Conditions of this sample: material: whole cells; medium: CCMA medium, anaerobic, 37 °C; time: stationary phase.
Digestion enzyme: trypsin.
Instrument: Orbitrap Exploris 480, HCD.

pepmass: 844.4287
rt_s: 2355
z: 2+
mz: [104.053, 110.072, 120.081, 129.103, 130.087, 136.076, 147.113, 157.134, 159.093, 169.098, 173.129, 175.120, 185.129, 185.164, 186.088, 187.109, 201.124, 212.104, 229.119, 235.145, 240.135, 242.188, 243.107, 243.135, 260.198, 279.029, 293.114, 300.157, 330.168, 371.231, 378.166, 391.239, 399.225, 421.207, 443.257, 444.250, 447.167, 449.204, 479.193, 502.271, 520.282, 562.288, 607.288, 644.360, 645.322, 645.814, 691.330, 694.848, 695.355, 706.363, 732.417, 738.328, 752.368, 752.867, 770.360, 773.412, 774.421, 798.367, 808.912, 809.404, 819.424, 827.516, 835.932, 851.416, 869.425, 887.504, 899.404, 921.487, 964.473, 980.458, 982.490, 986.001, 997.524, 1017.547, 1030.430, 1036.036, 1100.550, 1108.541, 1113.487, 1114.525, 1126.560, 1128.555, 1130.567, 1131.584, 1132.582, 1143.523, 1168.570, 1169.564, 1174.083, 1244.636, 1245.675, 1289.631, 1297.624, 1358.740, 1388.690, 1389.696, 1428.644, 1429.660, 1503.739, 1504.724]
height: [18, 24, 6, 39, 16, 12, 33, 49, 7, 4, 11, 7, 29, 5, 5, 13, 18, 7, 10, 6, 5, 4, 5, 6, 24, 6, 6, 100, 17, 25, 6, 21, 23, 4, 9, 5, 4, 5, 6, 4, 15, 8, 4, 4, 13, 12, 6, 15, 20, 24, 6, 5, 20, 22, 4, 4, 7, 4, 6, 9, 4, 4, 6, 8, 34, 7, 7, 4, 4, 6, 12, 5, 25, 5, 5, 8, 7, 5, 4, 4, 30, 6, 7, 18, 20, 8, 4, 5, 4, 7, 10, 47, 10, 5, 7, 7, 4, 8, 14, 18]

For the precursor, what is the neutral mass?
The calculation (m/z − 1.00728) × 2 returns 1686.843 Da.

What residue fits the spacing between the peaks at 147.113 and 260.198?
Between the peaks lies a gap of 113.085, matching leucine or isoleucine (L/I), for which the residue mass is 113.084.

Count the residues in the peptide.
It contains 13 residues.

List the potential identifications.
ALDVYEKYWEMLK
ID confidence: confident

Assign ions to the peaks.
104.053  imm. M
129.103  y1-18
130.087  y1-17
136.076  imm. Y
147.113  y1
157.134  a2
159.093  imm. W
185.129  b2
201.124  int LD-28
229.119  int LD
242.188  y2-18
260.198  y2
293.114  int YE
300.157  b3
371.231  a4
378.166  int DVY
391.239  y3
399.225  b4
421.207  int YEK
479.193  int YWE
502.271  y4-18
520.282  y4
562.288  b5
607.288  int EKYW
645.322  y9(2+)
691.330  b6
694.848  y10(2+)
695.355  y10(2+) isotope
706.363  y5
752.368  y11(2+)
752.867  y11(2+) isotope
808.912  y12(2+)
819.424  b7
851.416  y6-18
869.425  y6
964.473  b8-18
982.490  b8
997.524  y7
1108.541  y8-18
1126.560  y8
1168.570  b9
1169.564  b9 isotope
1289.631  y9
1297.624  b10
1388.690  y10
1389.696  y10 isotope
1428.644  b11
1503.739  y11

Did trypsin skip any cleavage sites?
Count: 1. Location: after K7.

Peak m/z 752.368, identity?
Ion y11(2+) is the peak at m/z 752.368: the last 11 residues (DVYEKYWEMLK), charge 2+.